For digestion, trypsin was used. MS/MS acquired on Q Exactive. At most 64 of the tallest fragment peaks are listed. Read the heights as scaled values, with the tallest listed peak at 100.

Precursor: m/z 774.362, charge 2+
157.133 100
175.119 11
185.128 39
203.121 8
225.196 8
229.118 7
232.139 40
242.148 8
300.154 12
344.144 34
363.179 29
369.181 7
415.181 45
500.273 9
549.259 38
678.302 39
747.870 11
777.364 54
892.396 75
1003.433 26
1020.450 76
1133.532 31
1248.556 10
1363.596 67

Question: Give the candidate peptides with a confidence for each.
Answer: AIDDLQDVEWMGR, 99%

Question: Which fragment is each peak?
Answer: a2 at 157.133, y1 at 175.119, b2 at 185.128, ID internal at 229.118, y2 at 232.139, LQ internal at 242.148, b3 at 300.154, IDD internal at 344.144, y3 at 363.179, b4 at 415.181, y4 at 549.259, y5 at 678.302, y6 at 777.364, y7 at 892.396, y8-NH3 at 1003.433, y8 at 1020.450, y9 at 1133.532, y10 at 1248.556, y11 at 1363.596

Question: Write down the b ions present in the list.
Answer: b2, b3 and b4.

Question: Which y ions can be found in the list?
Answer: y1, y2, y3, y4, y5, y6, y7, y8, y9, y10 and y11.

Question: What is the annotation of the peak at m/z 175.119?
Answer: The annotation at m/z 175.119 is y1, which stands for the last residue (R), charge 1+.

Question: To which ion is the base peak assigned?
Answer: m/z 157.133 represents a2, namely the first 2 residues (AI), charge 1+, minus CO.